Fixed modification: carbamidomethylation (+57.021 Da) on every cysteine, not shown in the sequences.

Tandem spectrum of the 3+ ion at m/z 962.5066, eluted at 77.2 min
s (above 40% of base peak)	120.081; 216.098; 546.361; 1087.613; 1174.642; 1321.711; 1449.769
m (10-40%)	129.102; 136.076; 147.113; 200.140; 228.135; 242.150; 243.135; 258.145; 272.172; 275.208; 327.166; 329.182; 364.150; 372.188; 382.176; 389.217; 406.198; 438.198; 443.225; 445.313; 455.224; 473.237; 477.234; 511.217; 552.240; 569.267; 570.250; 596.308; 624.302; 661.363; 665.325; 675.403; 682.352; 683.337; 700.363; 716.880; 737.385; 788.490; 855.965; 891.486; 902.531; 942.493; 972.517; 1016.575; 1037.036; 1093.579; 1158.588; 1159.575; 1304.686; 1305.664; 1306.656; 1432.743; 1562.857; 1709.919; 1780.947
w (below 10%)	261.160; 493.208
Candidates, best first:
- SGLNTNLIEYAFLQFSANNLETGLKK, 0.99
Mods: none
Matched intensity: 86%
Cleavages seen: 21 of 25
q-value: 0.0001
Species: Dehalobacter restrictus
Neutral mass: 2884.498 Da
Order not shown by the fragments: S1-L3, N6-L7, G23-L24
Ions assigned: 147.113 y1+; 275.208 y2+; 445.313 y4+; 546.361 y5+; 675.403 y6+; 788.490 y7+; 902.531 y8+; 1016.575 y9+; 1087.613 y10+; 1174.642 y11+; 1321.711 y12+; 661.363 y12++; 1449.769 y13+; 1562.857 y14+; 1709.919 y15+; 1780.947 y16+; 972.517 y17++; 1037.036 y18++; 1093.579 y19++; 258.145 b3+; 372.188 b4+; 473.237 b5+; 700.363 b7+; 942.493 b9+; 129.102 y1-H2O+; 1304.686 y12-NH3+; 1432.743 y13-NH3+; 716.880 y13-NH3++; 455.224 b5-H2O+; 569.267 b6-H2O+; 570.250 b6-NH3+; 682.352 b7-H2O+; 683.337 b7-NH3+; 1158.588 b11-H2O+; 200.140 int LN-CO; 216.098 int NT; 228.135 int LN; 242.150 int LQ; 243.135 int IE; 261.160 int FL; 329.182 int LNT; 364.150 int EYA; 382.176 int YAF; 389.217 int FLQ; 406.198 int IEY; 443.225 int LNTN; 477.234 int IEYA; 511.217 int EYAF; 120.081 imm. F; 136.076 imm. Y

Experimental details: Source species: Dehalobacter restrictus. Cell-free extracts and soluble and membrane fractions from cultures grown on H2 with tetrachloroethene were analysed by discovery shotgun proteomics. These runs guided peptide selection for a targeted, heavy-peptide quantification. The protein sample was treated with trypsin for digestion. Note that the data were acquired on Orbitrap Exploris 480 with HCD fragmentation.